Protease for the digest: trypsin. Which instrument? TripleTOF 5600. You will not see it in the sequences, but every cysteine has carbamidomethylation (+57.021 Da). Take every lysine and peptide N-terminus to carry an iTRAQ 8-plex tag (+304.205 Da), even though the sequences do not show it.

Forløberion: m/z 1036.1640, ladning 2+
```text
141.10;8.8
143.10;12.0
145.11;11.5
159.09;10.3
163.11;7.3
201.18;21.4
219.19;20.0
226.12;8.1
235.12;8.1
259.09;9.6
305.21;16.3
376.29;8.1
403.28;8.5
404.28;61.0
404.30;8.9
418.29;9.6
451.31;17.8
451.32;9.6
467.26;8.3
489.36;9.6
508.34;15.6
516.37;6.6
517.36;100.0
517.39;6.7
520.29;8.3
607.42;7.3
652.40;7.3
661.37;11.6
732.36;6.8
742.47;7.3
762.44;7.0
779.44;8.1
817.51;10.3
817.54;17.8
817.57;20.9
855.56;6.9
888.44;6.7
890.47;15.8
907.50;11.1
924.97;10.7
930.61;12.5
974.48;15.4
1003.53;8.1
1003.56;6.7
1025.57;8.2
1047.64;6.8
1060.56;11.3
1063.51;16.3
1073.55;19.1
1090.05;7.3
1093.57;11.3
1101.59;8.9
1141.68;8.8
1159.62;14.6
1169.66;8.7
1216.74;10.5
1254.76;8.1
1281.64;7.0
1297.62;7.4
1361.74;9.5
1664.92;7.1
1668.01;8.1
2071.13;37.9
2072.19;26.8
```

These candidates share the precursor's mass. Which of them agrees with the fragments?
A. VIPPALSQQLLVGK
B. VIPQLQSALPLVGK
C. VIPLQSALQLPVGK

B, which is VIPQLQSALPLVGK.

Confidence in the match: secure, 99%
Labelled peaks: 305.21 (intact tag) | 376.29 (a1) | 404.28 (b1) | 451.32 (y1) | 467.26 (int PQLQ) | 489.36 (a2) | 508.34 (y2) | 517.36 (b2) | 607.42 (y3) | 742.47 (b4) | 817.54 (y5) | 855.56 (b5) | 930.61 (y6) | 1141.68 (b8) | 1216.74 (y9) | 1254.76 (b9) | 1668.01 (y13)